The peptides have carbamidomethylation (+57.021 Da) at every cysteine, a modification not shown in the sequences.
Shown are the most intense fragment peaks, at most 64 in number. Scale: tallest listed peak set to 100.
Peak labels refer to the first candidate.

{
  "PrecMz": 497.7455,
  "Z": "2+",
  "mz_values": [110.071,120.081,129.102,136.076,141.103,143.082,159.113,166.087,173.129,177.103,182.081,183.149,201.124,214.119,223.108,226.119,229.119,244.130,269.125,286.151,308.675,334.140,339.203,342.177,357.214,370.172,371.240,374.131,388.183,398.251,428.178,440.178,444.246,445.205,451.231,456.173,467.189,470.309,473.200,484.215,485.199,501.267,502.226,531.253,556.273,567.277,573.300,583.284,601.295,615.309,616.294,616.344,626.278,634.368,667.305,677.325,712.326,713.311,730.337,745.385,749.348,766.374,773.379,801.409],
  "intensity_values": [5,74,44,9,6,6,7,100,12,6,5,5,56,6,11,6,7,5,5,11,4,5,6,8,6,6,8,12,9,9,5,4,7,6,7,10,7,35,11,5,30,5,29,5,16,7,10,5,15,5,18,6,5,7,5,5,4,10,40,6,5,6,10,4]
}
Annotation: 166.09 is y_1; 766.37 is y_7; 229.12 is b_2; 357.21 is b_3; 444.25 is b_4; 501.27 is b_5; 616.29 is b_6; 730.34 is b_7; 749.35 is y_7-NH3; 339.20 is b_3-H2O; 712.33 is b_7-H2O; 713.31 is b_7-NH3; 201.12 is a_2; 214.12 is int(NV); 374.13 is int(SGDN); 388.18 is int(KSGD); 120.08 is imm F
Possible peptides: {"DIKSGDNVF": "99%"}
Modified residues: none; Chemical formula: C43H67N11O16; Theoretical neutral mass: 993.4767 Da; Precursor mass error: -0.3 ppm; Intensity explained: 46%; Backbone bonds with an ion: 7 of 8; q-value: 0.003; Protein: Acetyl-CoA hydrolase (acer-1, Q18599); Organism: Caenorhabditis elegans; Termini: one end was not made by the enzyme; Order not shown by the fragments: D1-I2

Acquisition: Biological source: Caenorhabditis elegans. Digestion of the proteins employed chymotrypsin.